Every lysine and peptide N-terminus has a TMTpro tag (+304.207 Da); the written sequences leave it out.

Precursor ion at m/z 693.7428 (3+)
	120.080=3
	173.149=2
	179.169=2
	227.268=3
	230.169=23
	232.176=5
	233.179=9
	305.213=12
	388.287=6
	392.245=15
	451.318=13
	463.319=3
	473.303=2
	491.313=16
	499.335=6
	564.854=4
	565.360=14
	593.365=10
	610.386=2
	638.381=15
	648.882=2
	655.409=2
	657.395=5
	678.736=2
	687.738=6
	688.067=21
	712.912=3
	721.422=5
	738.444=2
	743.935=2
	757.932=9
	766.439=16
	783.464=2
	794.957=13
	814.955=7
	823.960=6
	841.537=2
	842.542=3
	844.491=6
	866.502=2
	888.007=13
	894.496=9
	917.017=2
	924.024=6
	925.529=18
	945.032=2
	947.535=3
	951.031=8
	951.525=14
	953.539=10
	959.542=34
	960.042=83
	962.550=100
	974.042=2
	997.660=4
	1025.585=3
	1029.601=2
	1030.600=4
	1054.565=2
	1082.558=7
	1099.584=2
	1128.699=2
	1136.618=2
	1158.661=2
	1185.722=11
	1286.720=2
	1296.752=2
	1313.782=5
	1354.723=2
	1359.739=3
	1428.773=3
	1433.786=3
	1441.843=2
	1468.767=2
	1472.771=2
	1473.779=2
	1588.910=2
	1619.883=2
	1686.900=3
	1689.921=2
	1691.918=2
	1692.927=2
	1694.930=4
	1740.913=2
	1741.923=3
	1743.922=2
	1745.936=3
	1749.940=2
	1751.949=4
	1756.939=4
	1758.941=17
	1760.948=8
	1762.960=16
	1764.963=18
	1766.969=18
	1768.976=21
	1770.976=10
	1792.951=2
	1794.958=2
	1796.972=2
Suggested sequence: SVFQQGMKNK [99%]
Mods: only the fixed ones
Backbone bonds with an ion: 9 of 9
Neutral mass: 2078.207 Da
Peak annotations: immonium F (120.080); whole tag (305.213); b1+ (392.245); y1+ (451.318); a2+ (463.319); b2-H2O+ (473.303); b2+ (491.313); y3++ (499.335); y4++ (564.854); y2+ (565.360); y5++ (593.365); a3+ (610.386); b3+ (638.381); y6-NH3++ (648.882); y6++ (657.395); precursor-H2O+++ (687.738); precursor-NH3+++ (688.067); y7-NH3++ (712.912); y7++ (721.422); a4+ (738.444); b8++ (757.932); b4+ (766.439); y8++ (794.957); b9++ (814.955); y9++ (844.491); a5+ (866.502); b5+ (894.496); b6+ (951.525); y3+ (997.660); a7+ (1054.565); b7+ (1082.558); y4+ (1128.699); y5+ (1185.722); y6-NH3+ (1296.752); y6+ (1313.782); y7+ (1441.843); y8+ (1588.910)

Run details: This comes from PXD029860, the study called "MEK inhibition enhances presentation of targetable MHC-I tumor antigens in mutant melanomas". Taxonomy: Homo sapiens. The sample: strain: SK-MEL-28; material: melanoma cells. The proteins underwent trypsin digestion. MS/MS on Orbitrap Exploris 480, fragmentation by HCD.